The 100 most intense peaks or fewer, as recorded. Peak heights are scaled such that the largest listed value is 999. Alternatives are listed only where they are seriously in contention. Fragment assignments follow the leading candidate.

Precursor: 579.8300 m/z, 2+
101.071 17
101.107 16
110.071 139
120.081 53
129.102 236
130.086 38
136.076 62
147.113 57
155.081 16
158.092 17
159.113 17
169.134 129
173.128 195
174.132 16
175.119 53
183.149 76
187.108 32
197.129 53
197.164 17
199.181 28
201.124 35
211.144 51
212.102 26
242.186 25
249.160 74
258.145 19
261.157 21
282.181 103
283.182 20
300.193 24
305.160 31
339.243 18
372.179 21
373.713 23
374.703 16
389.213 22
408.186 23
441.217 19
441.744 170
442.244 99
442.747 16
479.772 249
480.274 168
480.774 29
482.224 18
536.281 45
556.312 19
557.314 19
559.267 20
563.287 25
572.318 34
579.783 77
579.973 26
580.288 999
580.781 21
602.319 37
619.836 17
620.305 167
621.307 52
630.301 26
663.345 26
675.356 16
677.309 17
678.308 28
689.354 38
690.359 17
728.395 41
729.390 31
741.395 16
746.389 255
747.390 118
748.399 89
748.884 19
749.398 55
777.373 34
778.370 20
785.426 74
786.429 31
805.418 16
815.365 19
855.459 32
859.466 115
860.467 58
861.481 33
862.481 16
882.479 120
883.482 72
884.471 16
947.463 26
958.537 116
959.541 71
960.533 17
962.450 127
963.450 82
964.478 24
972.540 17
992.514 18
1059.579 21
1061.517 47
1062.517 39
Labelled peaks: 147.113 y1; 261.157 y2; 602.319 y6; 689.354 y7; 746.389 y8; 859.466 y9; 972.540 y10; 1059.579 y11; 187.108 b2; 300.193 b3; 785.426 b9; 129.102 y1-H2O; 130.086 y1-NH3; 282.181 b3-H2O; 159.113 a2; 258.145 int(IGS); 101.107 imm K; 283.182 b3-H2O 13C; 690.359 y7 13C; 747.390 y8 13C; 748.399 y8 13C2; 749.398 y8 13C3; 786.429 b9 13C; 860.467 y9 13C
Suggested sequence: VSIIGSGGNINK [0.99]
Modifications: none; Formula: C49H87N15O17; Calculated monoisotopic mass: 1157.6404 Da; Precursor mass error: +4.3 ppm; Protein: Ppx/GppA phosphatase (Celly_2568, F0RIP1); Residues: 198-209; Species: Cellulophaga lytica; Observed mass: 1157.645 Da

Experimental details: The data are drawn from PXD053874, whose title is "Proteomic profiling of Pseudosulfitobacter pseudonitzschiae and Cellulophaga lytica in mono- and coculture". Organisms in this study: Cellulophaga lytica and Pseudosulfitobacter pseudonitzschiae. Sample details: material: cells from agar colonies; medium: RMAR agar (1.2% agar). Protease for the digest: trypsin. Fragment spectra were generated by HCD and measured on Orbitrap Exploris 480.